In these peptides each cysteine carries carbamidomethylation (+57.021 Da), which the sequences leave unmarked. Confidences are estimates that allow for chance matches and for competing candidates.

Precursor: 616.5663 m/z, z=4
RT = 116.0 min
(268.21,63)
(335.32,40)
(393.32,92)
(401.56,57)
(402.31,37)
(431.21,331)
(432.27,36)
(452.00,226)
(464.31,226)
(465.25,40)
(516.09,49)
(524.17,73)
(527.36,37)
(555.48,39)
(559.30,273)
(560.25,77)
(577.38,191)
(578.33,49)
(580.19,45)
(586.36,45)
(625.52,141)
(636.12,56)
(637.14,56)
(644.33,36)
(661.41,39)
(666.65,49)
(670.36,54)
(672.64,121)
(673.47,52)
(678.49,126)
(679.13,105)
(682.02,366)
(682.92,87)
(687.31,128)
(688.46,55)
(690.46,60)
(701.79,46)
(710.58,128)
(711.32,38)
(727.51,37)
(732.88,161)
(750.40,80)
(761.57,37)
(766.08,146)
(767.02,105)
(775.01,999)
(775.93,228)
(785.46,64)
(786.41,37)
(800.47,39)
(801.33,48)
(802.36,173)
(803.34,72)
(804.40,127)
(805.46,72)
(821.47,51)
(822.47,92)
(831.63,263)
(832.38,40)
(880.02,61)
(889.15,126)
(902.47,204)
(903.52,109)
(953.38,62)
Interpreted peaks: y2 268.21 | y3 431.21 | y3 iso1 432.27 | y4 559.30 | y4 iso1 560.25 | b11^2 625.52 | b18^3 678.49 | b12^2 682.02 | y5 687.31 | y5 iso1 688.46 | b13^2 710.58 | b19^3 732.88 | b14-H2O^2 766.08 | b14^2 775.01 | y6 802.36 | y6 iso1 803.34 | b15-H2O^2 822.47 | b15^2 831.63 | b16^2 889.15
Best candidate: ESHATLVFHNLLGEIDQQYSR[Label:13C(6)]
Estimated probability: 99%
Molecular formula: C102[13C]6H165N31O35 | Calculated monoisotopic mass: 2462.2286 Da | Precursor mass error: +3.1 ppm | Share of listed intensity explained: 52% | Backbone bonds with an ion: 9 of 20 | Residues whose order the peaks leave open: E1-L11, S20-R21

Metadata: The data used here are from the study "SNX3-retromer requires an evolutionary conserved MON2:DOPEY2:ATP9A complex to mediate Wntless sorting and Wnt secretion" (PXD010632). The sample was obtained from Homo sapiens. Recorded for this sample: strain: RPE-1; material: cell lysate; extract: GFP nanotrap immunoprecipitation; silac channels: GFP (light), GFP-SNX3 (medium), GFP-SNX12 (heavy). Cleaved with trypsin. Spectra were recorded on LTQ Orbitrap Velos using CID fragmentation. MS2 resolution: low (0.5 m/z tolerance).